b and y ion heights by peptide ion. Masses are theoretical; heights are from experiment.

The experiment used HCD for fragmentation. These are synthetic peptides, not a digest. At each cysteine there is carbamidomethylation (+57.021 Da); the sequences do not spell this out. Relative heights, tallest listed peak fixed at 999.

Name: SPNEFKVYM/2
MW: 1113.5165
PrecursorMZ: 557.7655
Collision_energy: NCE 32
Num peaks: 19
150.058 819 y1
185.092 490 b2
299.135 90 b3
313.122 999 y2
352.174 30 b6++
401.708 70 b7++
412.190 30 y3
428.178 390 b4
483.240 110 b8++
514.250 989 y8++
540.285 240 y4
575.246 300 b5
687.353 440 y5
703.341 300 b6
802.409 629 b7
816.396 200 y6
930.439 410 y7
965.473 180 b8
1027.492 20 y8

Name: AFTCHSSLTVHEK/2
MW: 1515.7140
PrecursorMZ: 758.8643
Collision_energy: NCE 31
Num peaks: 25
147.113 130 y1
219.113 430 b2
276.155 410 y2
320.160 250 b3
413.214 999 y3
512.283 200 y4
519.272 400 y9++
599.288 320 y10++
613.330 220 y5
617.250 250 b5
621.290 380 b11++
649.812 809 y11++
685.812 519 b12++
704.282 230 b6
723.346 320 y12++
791.314 70 b7
813.446 400 y7
900.479 969 y8
904.398 160 b8
1005.446 210 b9
1037.537 519 y9
1104.514 320 b10
1197.568 280 y10
1241.573 180 b11
1298.616 220 y11

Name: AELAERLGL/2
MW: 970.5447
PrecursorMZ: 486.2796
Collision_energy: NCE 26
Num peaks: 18
132.102 50 y1
189.123 80 y2
201.087 849 b2
302.207 20 y3
314.171 210 b3
329.698 20 y6++
385.208 40 b4
386.240 300 y7++
420.732 20 b8++
450.761 20 y8++
458.309 100 y4
587.351 410 y5
658.388 919 y6
670.352 50 b6
771.472 999 y7
783.436 60 b7
840.457 40 b8
900.515 20 y8

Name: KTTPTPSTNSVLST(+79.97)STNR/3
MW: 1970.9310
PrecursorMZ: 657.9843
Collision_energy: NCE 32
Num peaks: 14
175.119 250 y1
331.198 210 b3
390.210 290 y3
429.689 340 y7++
477.242 490 y4
508.256 420 b10++
529.298 270 b5
657.849 749 b13++
745.288 500 y6
814.430 160 b8
858.372 999 y7
928.473 270 b9
1015.505 559 b10
1114.574 619 b11

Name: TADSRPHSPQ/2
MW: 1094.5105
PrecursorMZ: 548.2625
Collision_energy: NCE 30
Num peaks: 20
147.076 290 y1
173.092 130 b2
244.129 999 y2
283.140 10 y5++
288.119 40 b3
331.161 230 y3
383.186 20 b7++
404.707 140 y7++
426.702 90 b8++
462.220 60 y8++
497.739 60 y9++
531.252 140 b5
565.273 110 y5
721.374 40 y6
765.364 230 b7
808.406 100 y7
852.396 500 b8
923.433 200 y8
949.449 80 b9
994.470 40 y9

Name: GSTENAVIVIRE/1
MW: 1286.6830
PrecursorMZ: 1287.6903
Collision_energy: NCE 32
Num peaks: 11
304.162 210 y2
417.246 270 y3
516.314 340 y4
560.231 749 b6
629.398 250 y5
659.299 709 b7
772.384 659 b8
799.504 390 y7
871.452 450 b9
913.547 999 y8
1140.637 659 b11